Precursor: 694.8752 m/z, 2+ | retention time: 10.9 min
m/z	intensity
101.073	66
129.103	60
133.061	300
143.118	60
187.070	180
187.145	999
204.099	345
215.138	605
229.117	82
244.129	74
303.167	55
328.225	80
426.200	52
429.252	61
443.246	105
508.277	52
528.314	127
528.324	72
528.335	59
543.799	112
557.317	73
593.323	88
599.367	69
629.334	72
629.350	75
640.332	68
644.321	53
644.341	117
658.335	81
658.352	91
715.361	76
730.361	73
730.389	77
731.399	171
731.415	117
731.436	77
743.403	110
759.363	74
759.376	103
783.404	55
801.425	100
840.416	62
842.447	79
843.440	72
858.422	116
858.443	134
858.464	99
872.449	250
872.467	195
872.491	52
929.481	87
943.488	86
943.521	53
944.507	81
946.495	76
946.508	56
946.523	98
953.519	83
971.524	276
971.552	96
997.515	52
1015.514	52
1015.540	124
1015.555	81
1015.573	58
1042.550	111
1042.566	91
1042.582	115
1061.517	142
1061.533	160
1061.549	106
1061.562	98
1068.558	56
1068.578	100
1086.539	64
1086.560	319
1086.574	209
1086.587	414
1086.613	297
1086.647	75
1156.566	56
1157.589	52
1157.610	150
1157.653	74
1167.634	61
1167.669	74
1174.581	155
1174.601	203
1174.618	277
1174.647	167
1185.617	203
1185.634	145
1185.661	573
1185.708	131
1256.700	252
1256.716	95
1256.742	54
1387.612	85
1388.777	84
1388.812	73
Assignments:
| m/z | ion |
|---|---|
| 133.061 | y1+ +N |
| 204.099 | y2+ +A |
| 303.167 | y3+ +V |
| 731.399 | y8+ |
| 946.495 | y10+ +SQ |
| 1061.517 | y11+ +D |
| 1174.601 | y12+ +L |
| 644.341 | y13++ +I |
| 215.138 | b2+ +TI |
| 328.225 | b3+ +L |
| 443.246 | b4+ +D |
| 658.335 | b6+ +SQ |
| 715.361 | b7+ +G |
| 944.507 | b9+ +KT |
| 1015.540 | b10+ +A |
| 508.277 | b10++ |
| 1086.574 | b11+ +A |
| 543.799 | b11++ |
| 1185.634 | b12+ +V |
| 593.323 | b12++ |
| 1256.700 | b13+ +A |
| 187.070 | y2-NH3+ |
| 842.447 | y9-NH3+ |
| 929.481 | y10-NH3+ |
| 1157.589 | y12-NH3+ |
| 640.332 | b6-H2O+ |
| 997.515 | b10-H2O+ |
| 1068.578 | b11-H2O+ |
| 1167.634 | b12-H2O+ |
| 187.145 | a2+ |
| 1157.653 | a12+ |
| 244.129 | internal TAA |
Peptide: TILDSQGKTAAVAN
Match confidence: 0.99
Runners-up: none
Mods: none
Theoretical neutral mass: 1387.7307 Da
Share of listed intensity explained: 40%
Backbone bonds with an ion: 11 of 13
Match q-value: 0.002
From protein: UDP-glucose:glycoprotein glucosyltransferase 1 (UGGT1, Q9NYU2)
Protein positions: 724-737
Protein's organism: Homo sapiens
Measured neutral mass: 1387.736 Da
Stretches of unproven order: S5-Q6, K8-T9

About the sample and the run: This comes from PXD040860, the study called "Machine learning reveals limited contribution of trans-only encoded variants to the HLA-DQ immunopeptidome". This one is from Homo sapiens. Experimental condition: run type: fraction series; strain: IHW09090; material: HLA-homozygous B lymphoblastoid cells; medium: RPMI with 15% fetal bovine serum and sodium pyruvate; extract: HLA-DQ-bound peptides (SPVL3 antibody affinity eluate); fraction: RP-HPLC fraction 16. The peptides were measured without protease digestion. The experiment used TripleTOF 5600 as its mass spectrometer.